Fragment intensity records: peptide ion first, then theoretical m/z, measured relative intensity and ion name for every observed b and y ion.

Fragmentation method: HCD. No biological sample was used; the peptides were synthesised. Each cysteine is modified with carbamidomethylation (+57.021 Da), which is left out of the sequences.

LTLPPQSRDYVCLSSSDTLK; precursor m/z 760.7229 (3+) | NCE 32
147.113 153 y1
215.139 232 b2
260.197 72 y2
361.245 102 y3
476.271 23 y4
505.745 21 y9++
555.279 25 y10++
563.304 41 y5
650.336 86 y6
737.368 150 y7
815.891 26 y14++
850.452 97 y8
879.920 45 y15++
928.446 559 y16++
976.973 999 y17++
1010.482 78 y9
1033.515 175 y18++
1084.039 67 y19++

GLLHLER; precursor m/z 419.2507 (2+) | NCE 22
171.113 213 b2
175.119 147 y1
277.656 652 y4++
284.197 83 b3
304.162 107 y2
334.198 999 y5++
390.740 78 y6++
417.246 399 y3
421.256 146 b4
534.340 67 b5
554.305 701 y4
663.382 70 b6
667.389 371 y5

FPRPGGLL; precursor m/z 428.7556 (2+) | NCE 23
132.102 513 y1
245.128 33 b2
245.186 62 y2
302.207 3 y3
306.666 23 b6++
355.221 437 y7++
363.208 227 b7++
401.230 97 b3
456.282 108 y5
498.282 4 b4
555.304 25 b5
612.325 247 b6
709.436 425 y7
725.409 999 b7

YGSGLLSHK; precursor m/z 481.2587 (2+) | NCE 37
147.113 211 y1
221.092 898 b2
284.172 870 y2
299.190 37 y5++
308.124 86 b3
327.700 61 y6++
365.146 33 b4
371.204 957 y3
399.727 62 y8++
408.206 12 b8++
478.230 13 b5
484.288 560 y4
597.372 183 y5
654.393 393 y6
741.425 507 y7
798.447 999 y8
815.405 11 b8

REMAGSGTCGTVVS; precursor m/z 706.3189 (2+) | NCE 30
106.050 17 y1
205.118 549 y2
286.151 50 b2
304.187 39 y3
395.679 106 b8++
417.191 125 b3
475.695 100 b9++
488.229 215 b4
504.205 131 b10++
545.250 105 b5
554.729 522 b11++
604.263 83 b12++
632.282 193 b6
689.304 154 b7
790.351 482 b8
950.382 185 b9
1007.403 180 b10
1108.451 712 b11
1207.519 999 b12

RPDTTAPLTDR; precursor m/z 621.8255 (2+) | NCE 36
175.119 999 y1
254.161 214 b2
290.146 52 y2
369.188 607 b3
370.190 114 b7++
391.194 27 y3
470.236 19 b4
543.775 45 y10++
571.283 50 b5
601.330 194 y5
642.321 404 b6
672.367 111 y6
773.415 90 y7
852.457 190 b8
874.463 687 y8
953.505 28 b9
989.490 224 y9
1068.532 429 b10
1086.543 461 y10

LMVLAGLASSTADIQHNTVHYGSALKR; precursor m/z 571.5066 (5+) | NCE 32
175.119 645 y1
245.132 637 b2
311.175 127 y8+++
344.198 316 y9+++
344.200 316 b3
397.730 94 y7++
457.284 88 b4
461.581 77 y12+++
466.259 676 y8++
528.321 84 b5
541.962 220 y14+++
566.317 151 y10++
574.367 89 y5
580.304 414 y15+++
585.343 736 b6
603.983 819 y16+++
623.339 345 y11++
631.389 760 y6
637.666 712 y17+++
666.677 646 y18+++
687.358 82 b20+++
691.868 651 y12++
695.687 999 y19+++
698.427 330 b7
719.366 462 y20+++
755.897 371 y13++
776.068 129 y22+++
794.452 634 y7
812.439 323 y14++
869.953 492 y15++
870.465 372 y25+++
905.471 344 y16++
931.511 350 y8
955.995 224 y17++
999.511 104 y18++
1043.027 135 y19++
1078.546 127 y20++
1245.670 84 y11

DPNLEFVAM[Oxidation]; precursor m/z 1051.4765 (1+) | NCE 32
166.053 210 y1
213.087 178 b2
237.090 560 y2
327.130 753 b3
336.159 97 y3
440.214 636 b4
483.227 107 y4
569.257 999 b5
612.270 12 y5
716.325 618 b6
725.354 4 y6
815.393 162 b7
886.430 33 b8

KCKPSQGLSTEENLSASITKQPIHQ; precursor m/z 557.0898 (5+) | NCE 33
147.076 999 y1
284.135 429 y2
289.133 93 b2
375.716 32 y6++
393.700 25 b7++
397.219 36 y3
417.228 57 b3
426.240 39 y7++
450.242 93 b8++
482.782 42 y8++
493.758 149 b9++
494.272 375 y4
514.281 43 b4
526.298 233 y9++
544.282 227 b10++
561.817 272 y10++
599.311 44 y16+++
601.313 90 b5
605.333 692 y11++
608.803 309 b11++
622.331 73 y5
661.875 163 y12++
673.324 284 b12++
718.896 71 y13++
729.371 97 b6
730.346 287 b13++
750.426 84 y6
763.390 49 b21+++
783.418 54 y14++
786.393 76 b7
851.473 155 y7

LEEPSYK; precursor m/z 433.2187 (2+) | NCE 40
147.113 999 y1
243.134 252 b2
310.176 400 y2
397.208 265 y3
494.261 602 y4
623.304 101 y5
752.346 74 y6

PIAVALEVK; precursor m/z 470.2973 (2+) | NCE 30
147.113 107 y1
211.144 332 b2
246.181 178 y2
282.181 184 b3
329.710 7 y6++
375.224 59 y3
381.250 55 b4
452.287 38 b5
488.308 67 y4
559.345 163 y5
565.371 31 b6
658.413 171 y6
694.413 44 b7
729.451 999 y7
793.482 11 b8
842.535 246 y8